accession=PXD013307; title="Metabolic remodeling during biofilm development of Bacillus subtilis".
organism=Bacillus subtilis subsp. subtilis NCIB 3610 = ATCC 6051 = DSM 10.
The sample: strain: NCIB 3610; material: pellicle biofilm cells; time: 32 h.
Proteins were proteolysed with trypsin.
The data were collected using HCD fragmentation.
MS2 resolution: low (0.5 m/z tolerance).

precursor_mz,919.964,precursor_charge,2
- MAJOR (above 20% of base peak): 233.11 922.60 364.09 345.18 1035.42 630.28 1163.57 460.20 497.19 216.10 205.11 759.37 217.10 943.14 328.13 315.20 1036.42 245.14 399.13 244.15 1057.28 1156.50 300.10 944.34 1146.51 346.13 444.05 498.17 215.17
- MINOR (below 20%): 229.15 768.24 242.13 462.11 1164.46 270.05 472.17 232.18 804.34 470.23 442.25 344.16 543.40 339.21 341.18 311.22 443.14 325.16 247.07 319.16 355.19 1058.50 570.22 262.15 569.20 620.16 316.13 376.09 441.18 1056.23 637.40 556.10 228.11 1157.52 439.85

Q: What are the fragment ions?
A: a2 (205.11), y2-NH3 or b2-H2O (215.17), y2 (232.18), b2 (233.11), y3-NH3 (328.13), y3 (345.18), b3 (364.09), y4-H2O (442.25), y4 (460.20), y6 (630.28), y7 (759.37), b7 (804.34), y8 (922.60), y9 (1035.42), y9 13C (1036.42), y10-NH3 (1146.51), y10 (1163.57), y10 13C (1164.46)

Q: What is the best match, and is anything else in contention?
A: TMMIAQQLYEGIDLGR, secure